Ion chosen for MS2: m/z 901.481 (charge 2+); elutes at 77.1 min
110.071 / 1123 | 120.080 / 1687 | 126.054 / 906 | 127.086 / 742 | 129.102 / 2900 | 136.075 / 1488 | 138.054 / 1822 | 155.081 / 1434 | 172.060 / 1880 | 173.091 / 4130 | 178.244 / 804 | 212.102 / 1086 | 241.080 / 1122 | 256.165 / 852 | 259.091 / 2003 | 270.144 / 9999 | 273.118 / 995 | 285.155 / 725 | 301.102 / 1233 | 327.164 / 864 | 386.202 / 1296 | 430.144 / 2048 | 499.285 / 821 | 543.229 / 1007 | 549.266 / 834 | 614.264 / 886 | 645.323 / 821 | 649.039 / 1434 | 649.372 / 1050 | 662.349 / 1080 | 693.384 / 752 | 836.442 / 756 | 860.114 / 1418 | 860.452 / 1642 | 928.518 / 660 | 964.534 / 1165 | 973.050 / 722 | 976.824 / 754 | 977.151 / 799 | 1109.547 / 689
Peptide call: ITGNIYIYNGPVLGGPPG, good, 90%
Modifications: none
Cleavages seen: 7 of 17
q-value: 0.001
From protein: Tumor necrosis factor receptor superfamily member 3 (LTBR, P36941)
Protein positions: 357-374
Neutral mass: 1800.947 Da
Residues whose order the peaks leave open: I1-N4, I7-G10, P11-G14, P17-G18
Fragment assignments:
270.144	y3
173.091	y2
136.075	Imm-Y
155.081	y2-H2O
386.202	b4
212.102	int. GGP
662.349	b6
273.118	int. TGN
327.164	y4
499.285	b5
645.323	b6-NH3
693.384	y8
285.155	int. GNI
1109.547	b10

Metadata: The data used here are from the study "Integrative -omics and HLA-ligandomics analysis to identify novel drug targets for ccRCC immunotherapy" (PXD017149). The sample was taken from Homo sapiens. The sample: material: tumor tissue; clinical group: clear cell renal cell carcinoma; extract: HLA class II peptides (Tü39 and L243 immunoprecipitation). A protease was not used on the sample before the peptides were measured. Acquired on LTQ Orbitrap with HCD.